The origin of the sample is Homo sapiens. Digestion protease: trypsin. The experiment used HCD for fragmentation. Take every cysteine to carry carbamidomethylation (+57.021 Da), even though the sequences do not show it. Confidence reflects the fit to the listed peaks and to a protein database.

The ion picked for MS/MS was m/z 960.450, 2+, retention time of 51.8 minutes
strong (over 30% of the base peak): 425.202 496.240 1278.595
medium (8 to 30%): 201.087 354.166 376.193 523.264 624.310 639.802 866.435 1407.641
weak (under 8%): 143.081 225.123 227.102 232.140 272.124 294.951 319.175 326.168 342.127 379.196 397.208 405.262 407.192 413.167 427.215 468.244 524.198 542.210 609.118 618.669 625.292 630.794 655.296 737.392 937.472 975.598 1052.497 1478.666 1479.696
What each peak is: {"y12+": 1278.595, "b4-NH3+": 425.202, "b5-NH3+": 496.240, "b3-NH3+": 354.166, "y12++": 639.802, "int. EA": 201.087, "y4+": 376.193, "y6+": 624.310, "y5+": 523.264, "y13+": 1407.641, "y8+": 866.435, "y7+": 737.392, "int. PEDAE": 542.210, "y10+": 1052.497, "y9+": 937.472, "int. EAA": 272.124, "b2-NH3+": 225.123, "y14+": 1478.666, "int. PEDAEL": 655.296, "y2+": 232.140, "y12-H2O++": 630.794, "y3+": 319.175, "int. AA": 143.081, "int. PEDA": 413.167, "int. PED": 342.127, "int. EP": 227.102}
First choice: QLEAAEPEDAELTFGSGR
Match probability: 99%
Calculated monoisotopic mass: 1918.8908 Da; Share of listed intensity explained: 92%; Bonds covered: 12 of 17; Source protein: KN motif and ankyrin repeat domain-containing protein 4 (KANK4, Q5T7N3); Location: 139-156; Neutral mass: 1918.885 Da; Stretches of unproven order: Q1-A4, P7-E8, G17-R18